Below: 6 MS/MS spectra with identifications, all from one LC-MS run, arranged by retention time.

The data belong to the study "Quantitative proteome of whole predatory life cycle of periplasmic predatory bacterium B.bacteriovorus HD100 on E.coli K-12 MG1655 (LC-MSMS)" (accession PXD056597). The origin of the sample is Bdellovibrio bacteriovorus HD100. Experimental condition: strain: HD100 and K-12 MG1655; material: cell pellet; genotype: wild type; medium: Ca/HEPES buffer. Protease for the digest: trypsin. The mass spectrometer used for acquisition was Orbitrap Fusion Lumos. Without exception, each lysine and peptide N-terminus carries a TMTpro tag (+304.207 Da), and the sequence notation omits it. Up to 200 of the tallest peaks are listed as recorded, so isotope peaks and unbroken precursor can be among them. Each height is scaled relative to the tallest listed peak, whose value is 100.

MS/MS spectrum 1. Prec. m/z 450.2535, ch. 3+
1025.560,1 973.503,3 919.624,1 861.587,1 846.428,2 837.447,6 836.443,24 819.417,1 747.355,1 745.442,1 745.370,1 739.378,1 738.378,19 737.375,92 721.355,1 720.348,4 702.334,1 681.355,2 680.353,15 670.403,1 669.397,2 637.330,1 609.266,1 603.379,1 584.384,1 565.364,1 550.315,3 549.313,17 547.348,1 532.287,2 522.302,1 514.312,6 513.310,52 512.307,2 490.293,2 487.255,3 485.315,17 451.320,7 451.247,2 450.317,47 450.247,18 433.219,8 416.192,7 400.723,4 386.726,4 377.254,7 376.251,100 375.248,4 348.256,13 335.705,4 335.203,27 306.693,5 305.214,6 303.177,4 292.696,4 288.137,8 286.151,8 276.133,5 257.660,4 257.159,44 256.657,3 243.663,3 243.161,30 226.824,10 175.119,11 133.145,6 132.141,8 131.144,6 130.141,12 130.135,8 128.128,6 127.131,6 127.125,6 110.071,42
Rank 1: AHVGMVFQR
Confidence: 0.99
Other candidates: nothing close
Chemical formula: C54[13C]7H98N16[15N]2O14S | Precursor error: -1.4 ppm | Cleavages seen: 7 of 8 | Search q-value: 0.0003 | From protein: Similar to amino acid ABC transporter, ATP-binding protein (glnQ, Q6MPM5) | Residues whose order the peaks leave open: V6-F7
Labelled peaks: 110.071 [imm. H] | 127.125 [tag reporter] | 127.131 [tag reporter] | 128.128 [tag reporter] | 130.135 [tag reporter] | 130.141 [tag reporter] | 131.144 [tag reporter] | 132.141 [tag reporter] | 133.145 [tag reporter] | 175.119 [y1+] | 257.159 [b2++] | 257.660 [b2++ isotope] | 276.133 [internal FQ] | 286.151 [y2-NH3+] | 288.137 [internal VGM] | 303.177 [y2+] | 305.214 [cleaved tag] | 306.693 [b3++] | 335.203 [b4++] | 335.705 [b4++ isotope] | 348.256 [a1+] | 376.251 [b1+] | 377.254 [b1+ isotope] | 400.723 [b5++] | 433.219 [y3-NH3+] | 485.315 [a2+] | 487.255 [y8++] | 513.310 [b2+] | 514.312 [b2+ isotope] | 532.287 [y4-NH3+] | 549.313 [y4+] | 550.315 [y4+ isotope] | 584.384 [a3+] | 669.397 [b4+] | 670.403 [b4+ isotope] | 680.353 [y5+] | 681.355 [y5+ isotope] | 720.348 [y6-NH3+] | 721.355 [y6-NH3+ isotope] | 737.375 [y6+] | 738.378 [y6+ isotope] | 739.378 [y6+ 2nd isotope] | 819.417 [y7-NH3+] | 836.443 [y7+] | 837.447 [y7+ isotope] | 973.503 [y8+]

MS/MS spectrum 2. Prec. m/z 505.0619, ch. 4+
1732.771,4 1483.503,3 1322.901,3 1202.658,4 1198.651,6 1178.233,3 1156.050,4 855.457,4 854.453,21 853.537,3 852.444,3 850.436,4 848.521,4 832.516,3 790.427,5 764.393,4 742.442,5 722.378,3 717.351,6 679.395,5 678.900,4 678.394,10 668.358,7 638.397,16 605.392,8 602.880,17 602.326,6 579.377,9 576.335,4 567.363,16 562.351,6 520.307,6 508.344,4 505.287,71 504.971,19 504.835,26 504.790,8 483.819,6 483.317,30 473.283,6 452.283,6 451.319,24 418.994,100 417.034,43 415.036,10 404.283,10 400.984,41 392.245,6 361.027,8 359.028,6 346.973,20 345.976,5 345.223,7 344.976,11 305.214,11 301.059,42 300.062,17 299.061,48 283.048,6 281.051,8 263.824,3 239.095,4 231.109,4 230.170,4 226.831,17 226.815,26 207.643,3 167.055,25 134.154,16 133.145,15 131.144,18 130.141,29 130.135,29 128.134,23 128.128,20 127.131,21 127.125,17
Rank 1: VEKPAAAYQK
Confidence: 0.99
Other candidates: nothing close
Chemical formula: C74[13C]21H156N16[15N]6O24 | Precursor error: -0.2 ppm | Cleavages seen: 7 of 9 | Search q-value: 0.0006 | From protein: J domain-containing protein (Bd3790, Q6MGX9) | Residues whose order the peaks leave open: E2-K3, P4-A5
Labelled peaks: 127.125 [tag reporter] | 127.131 [tag reporter] | 128.128 [tag reporter] | 128.134 [tag reporter] | 130.135 [tag reporter] | 130.141 [tag reporter] | 131.144 [tag reporter] | 133.145 [tag reporter] | 134.154 [tag reporter] | 305.214 [cleaved tag] | 404.283 [b1+] | 451.319 [y1+] | 483.317 [b3++] | 483.819 [b3++ isotope] | 562.351 [y2-NH3+] | 567.363 [b5++] | 579.377 [y2+] | 602.880 [b6++] | 638.397 [b7++] | 742.442 [y3+]

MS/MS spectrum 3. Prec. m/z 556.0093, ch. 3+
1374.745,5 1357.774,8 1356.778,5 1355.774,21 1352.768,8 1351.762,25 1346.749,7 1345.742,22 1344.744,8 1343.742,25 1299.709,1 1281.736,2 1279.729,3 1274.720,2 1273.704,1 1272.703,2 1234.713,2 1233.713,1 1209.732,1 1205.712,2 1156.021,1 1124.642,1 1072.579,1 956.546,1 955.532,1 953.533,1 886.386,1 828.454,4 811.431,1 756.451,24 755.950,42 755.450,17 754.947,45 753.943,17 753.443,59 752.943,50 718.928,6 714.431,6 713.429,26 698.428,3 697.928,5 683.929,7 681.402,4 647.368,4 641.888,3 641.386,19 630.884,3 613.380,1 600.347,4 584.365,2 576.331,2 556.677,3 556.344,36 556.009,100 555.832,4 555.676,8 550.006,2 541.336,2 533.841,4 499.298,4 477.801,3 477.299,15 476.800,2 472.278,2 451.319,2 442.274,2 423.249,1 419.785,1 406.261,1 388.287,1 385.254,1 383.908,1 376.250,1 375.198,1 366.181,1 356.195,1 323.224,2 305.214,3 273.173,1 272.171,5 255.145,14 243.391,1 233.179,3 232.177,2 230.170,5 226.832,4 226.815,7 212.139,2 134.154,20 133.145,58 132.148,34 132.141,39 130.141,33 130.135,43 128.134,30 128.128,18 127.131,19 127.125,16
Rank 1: TKDITGGLPR
Confidence: 0.99
Other candidates: nothing close
Chemical formula: C61[13C]14H130N16[15N]4O21 | Precursor error: -0.6 ppm | Cleavages seen: 8 of 9 | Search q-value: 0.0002 | From protein: DNA-directed RNA polymerase subunit beta' (rpoC, Q6MJ10) | Residues whose order the peaks leave open: P9-R10
Labelled peaks: 127.125 [tag reporter] | 127.131 [tag reporter] | 128.128 [tag reporter] | 128.134 [tag reporter] | 130.135 [tag reporter] | 130.141 [tag reporter] | 132.141 [tag reporter] | 132.148 [tag reporter] | 133.145 [tag reporter] | 134.154 [tag reporter] | 255.145 [y2-NH3+] | 272.171 [y2+] | 273.173 [y2+ isotope] | 305.214 [cleaved tag] | 385.254 [y3+] | 406.261 [b1+] | 419.785 [b2++] | 442.274 [y4+] | 477.299 [b3++] | 477.801 [b3++ isotope] | 499.298 [y5+] | 533.841 [b4++] | 550.006 [p-H2O+++] | 556.009 [p+++] | 556.344 [p+++ isotope] | 556.677 [p+++ 2nd isotope] | 584.365 [b5++] | 600.347 [y6+] | 630.884 [y9++] | 641.386 [b7++] | 641.888 [b7++ isotope] | 697.928 [b8++] | 698.428 [b8++ isotope] | 713.429 [y7+] | 714.431 [y7+ isotope] | 811.431 [y8-NH3+] | 828.454 [y8+]

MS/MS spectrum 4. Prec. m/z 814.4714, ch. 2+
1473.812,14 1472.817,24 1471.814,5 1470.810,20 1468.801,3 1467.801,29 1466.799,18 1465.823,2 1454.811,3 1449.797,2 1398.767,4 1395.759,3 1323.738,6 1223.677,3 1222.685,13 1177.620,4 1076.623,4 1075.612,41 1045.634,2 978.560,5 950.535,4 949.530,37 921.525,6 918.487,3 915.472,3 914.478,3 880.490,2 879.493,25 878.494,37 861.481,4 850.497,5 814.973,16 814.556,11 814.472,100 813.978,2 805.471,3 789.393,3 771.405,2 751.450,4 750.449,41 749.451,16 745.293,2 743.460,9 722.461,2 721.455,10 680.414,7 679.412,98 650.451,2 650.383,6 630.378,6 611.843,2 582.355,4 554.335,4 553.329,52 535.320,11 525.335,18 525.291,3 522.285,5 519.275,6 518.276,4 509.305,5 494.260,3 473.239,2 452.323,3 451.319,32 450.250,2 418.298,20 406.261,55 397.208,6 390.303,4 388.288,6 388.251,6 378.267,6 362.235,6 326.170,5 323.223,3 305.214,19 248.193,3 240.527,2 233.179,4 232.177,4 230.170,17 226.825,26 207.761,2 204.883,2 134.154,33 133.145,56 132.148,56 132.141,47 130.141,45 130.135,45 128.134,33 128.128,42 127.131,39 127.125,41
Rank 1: TFPVEAPMK
Confidence: 0.99
Other candidates: nothing close
Chemical formula: C63[13C]14H124N12[15N]4O19S | Precursor error: -1.1 ppm | Cleavages seen: 8 of 8 | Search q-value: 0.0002 | From protein: CBS domain-containing protein (Bd3203, Q6MIF6) | Residues whose order the peaks leave open: none
Labelled peaks: 127.125 [tag reporter] | 127.131 [tag reporter] | 128.128 [tag reporter] | 128.134 [tag reporter] | 130.135 [tag reporter] | 130.141 [tag reporter] | 132.141 [tag reporter] | 132.148 [tag reporter] | 133.145 [tag reporter] | 134.154 [tag reporter] | 305.214 [cleaved tag] | 326.170 [internal PVE] | 378.267 [a1+] | 397.208 [internal PVEA] | 406.261 [b1+] | 451.319 [y1+] | 452.323 [y1+ isotope] | 473.239 [internal FPVE] | 494.260 [internal PVEAP] | 525.335 [a2+] | 535.320 [b2-H2O+] | 553.329 [b2+] | 554.335 [b2+ isotope] | 582.355 [y2+] | 611.843 [y8++] | 650.383 [b3+] | 679.412 [y3+] | 680.414 [y3+ isotope] | 721.455 [a4+] | 722.461 [a4+ isotope] | 749.451 [b4+] | 750.449 [y4+] | 751.450 [y4+ isotope] | 805.471 [p-H2O++] | 814.472 [p++] | 814.973 [p++ isotope] | 850.497 [a5+] | 861.481 [y5-H2O+] | 878.494 [b5+] | 879.493 [b5+ isotope] | 880.490 [b5+ 2nd isotope] | 949.530 [b6+] | 950.535 [b6+ isotope] | 978.560 [y6+] | 1075.612 [y7+] | 1076.623 [y7+ isotope] | 1177.620 [b8+] | 1222.685 [y8+]

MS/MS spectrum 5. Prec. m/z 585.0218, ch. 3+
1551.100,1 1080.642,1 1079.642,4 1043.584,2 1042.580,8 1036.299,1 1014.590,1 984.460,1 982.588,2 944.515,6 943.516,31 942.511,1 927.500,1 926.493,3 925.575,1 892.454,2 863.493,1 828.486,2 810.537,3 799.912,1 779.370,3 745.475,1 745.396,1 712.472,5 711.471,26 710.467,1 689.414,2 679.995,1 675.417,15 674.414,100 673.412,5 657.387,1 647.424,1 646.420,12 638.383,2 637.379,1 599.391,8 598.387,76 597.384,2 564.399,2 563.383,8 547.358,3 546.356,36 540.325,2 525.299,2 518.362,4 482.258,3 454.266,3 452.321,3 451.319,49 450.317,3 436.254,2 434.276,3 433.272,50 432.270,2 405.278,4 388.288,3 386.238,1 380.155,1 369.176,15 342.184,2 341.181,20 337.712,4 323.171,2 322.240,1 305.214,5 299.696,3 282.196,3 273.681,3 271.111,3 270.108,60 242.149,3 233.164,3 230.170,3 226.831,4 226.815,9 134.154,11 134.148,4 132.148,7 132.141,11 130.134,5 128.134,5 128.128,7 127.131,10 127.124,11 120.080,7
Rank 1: QLQPGDVLFK
Confidence: 0.99
Other candidates: nothing close
Chemical formula: C69[13C]14H135N15[15N]4O21 | Precursor error: +0.3 ppm | Cleavages seen: 9 of 9 | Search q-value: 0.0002 | From protein: Putative transcriptional regulator (Bd3465, Q6MHS5) | Residues whose order the peaks leave open: none
Labelled peaks: 120.080 [imm. F] | 127.124 [tag reporter] | 127.131 [tag reporter] | 128.128 [tag reporter] | 128.134 [tag reporter] | 130.134 [tag reporter] | 132.141 [tag reporter] | 132.148 [tag reporter] | 134.148 [tag reporter] | 134.154 [tag reporter] | 242.149 [internal LQ] | 270.108 [internal PGD] | 271.111 [internal PGD isotope] | 299.696 [y2++] | 305.214 [cleaved tag] | 369.176 [internal PGDV] | 405.278 [a1+] | 433.272 [b1+] | 434.276 [b1+ isotope] | 451.319 [y1+] | 452.321 [y1+ isotope] | 482.258 [internal PGDVL] | 518.362 [a2+] | 540.325 [y7++] | 546.356 [b2+] | 547.358 [b2+ isotope] | 598.387 [y2+] | 599.391 [y2+ isotope] | 646.420 [a3+] | 647.424 [a3+ isotope] | 657.387 [b3-NH3+] | 674.414 [b3+] | 675.417 [b3+ isotope] | 711.471 [y3+] | 712.472 [y3+ isotope] | 810.537 [y4+] | 828.486 [b5+] | 925.575 [y5+] | 926.493 [b6-NH3+] | 927.500 [b6-NH3+ isotope] | 943.516 [b6+] | 944.515 [b6+ isotope] | 982.588 [y6+] | 1014.590 [a7+] | 1042.580 [b7+] | 1043.584 [b7+ isotope] | 1079.642 [y7+] | 1080.642 [y7+ isotope]
Likely interfering peptide: YGIPQISTGDMLR (3+, m/z 585.65): 525.299 [b2+] | 638.383 [b3+] | 779.370 [y7+] | 863.493 [b5+] | 892.454 [y8+]

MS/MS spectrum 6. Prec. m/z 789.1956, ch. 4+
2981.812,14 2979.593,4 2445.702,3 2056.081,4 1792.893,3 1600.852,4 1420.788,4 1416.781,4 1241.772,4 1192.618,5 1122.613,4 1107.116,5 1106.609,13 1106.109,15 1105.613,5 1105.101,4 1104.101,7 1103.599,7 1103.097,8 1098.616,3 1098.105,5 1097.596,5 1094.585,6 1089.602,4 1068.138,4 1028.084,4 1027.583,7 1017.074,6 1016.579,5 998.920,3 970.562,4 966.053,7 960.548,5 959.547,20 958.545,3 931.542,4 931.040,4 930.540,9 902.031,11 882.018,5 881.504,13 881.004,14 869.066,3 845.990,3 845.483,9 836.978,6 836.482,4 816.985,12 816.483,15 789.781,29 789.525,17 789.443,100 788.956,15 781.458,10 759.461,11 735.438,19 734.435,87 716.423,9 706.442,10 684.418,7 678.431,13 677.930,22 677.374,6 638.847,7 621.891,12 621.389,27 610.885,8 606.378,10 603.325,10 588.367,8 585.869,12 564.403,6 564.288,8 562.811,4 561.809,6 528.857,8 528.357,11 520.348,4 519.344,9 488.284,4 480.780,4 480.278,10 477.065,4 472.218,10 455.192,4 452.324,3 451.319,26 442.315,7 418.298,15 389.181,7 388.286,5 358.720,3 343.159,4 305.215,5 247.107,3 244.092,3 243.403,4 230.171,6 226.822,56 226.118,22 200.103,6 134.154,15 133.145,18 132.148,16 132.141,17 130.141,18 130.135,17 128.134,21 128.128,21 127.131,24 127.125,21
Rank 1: ITSQPQYTAVENYIADTAKK
Confidence: 0.99
Other candidates: nothing close
Chemical formula: C123[13C]21H232N28[15N]6O43 | Precursor error: -0.2 ppm | Cleavages seen: 17 of 19 | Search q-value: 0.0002 | From protein: Leucine--tRNA ligase (leuS, Q6MQU3) | Residues whose order the peaks leave open: P5-Q6, T17-A18
Labelled peaks: 127.125 [tag reporter] | 127.131 [tag reporter] | 128.128 [tag reporter] | 128.134 [tag reporter] | 130.135 [tag reporter] | 130.141 [tag reporter] | 132.141 [tag reporter] | 132.148 [tag reporter] | 133.145 [tag reporter] | 134.154 [tag reporter] | 226.118 [internal QP] | 244.092 [internal EN] | 305.215 [cleaved tag] | 343.159 [internal VEN] | 389.181 [internal PQY] | 418.298 [b1+] | 442.315 [y2++] | 451.319 [y1+] | 452.324 [y1+ isotope] | 519.344 [b2+] | 520.348 [b2+ isotope] | 528.357 [y4++] | 528.857 [y4++ isotope] | 585.869 [y5++] | 588.367 [b3-H2O+] | 606.378 [b3+] | 621.389 [y6++] | 621.891 [y6++ isotope] | 677.930 [y7++] | 678.431 [y7++ isotope] | 706.442 [a4+] | 716.423 [b4-H2O+] | 734.435 [b4+] | 735.438 [b4+ isotope] | 759.461 [y8++] | 816.483 [y9++] | 816.985 [y9++ isotope] | 881.004 [y10++] | 881.504 [y10++ isotope] | 930.540 [y11++] | 931.040 [y11++ isotope] | 931.542 [y11++ 2nd isotope] | 959.547 [b6+] | 960.548 [b6+ isotope] | 966.053 [y12++] | 1016.579 [y13++] | 1017.074 [y13++ isotope] | 1089.602 [y14-NH3++] | 1122.613 [b7+] | 1241.772 [y6+]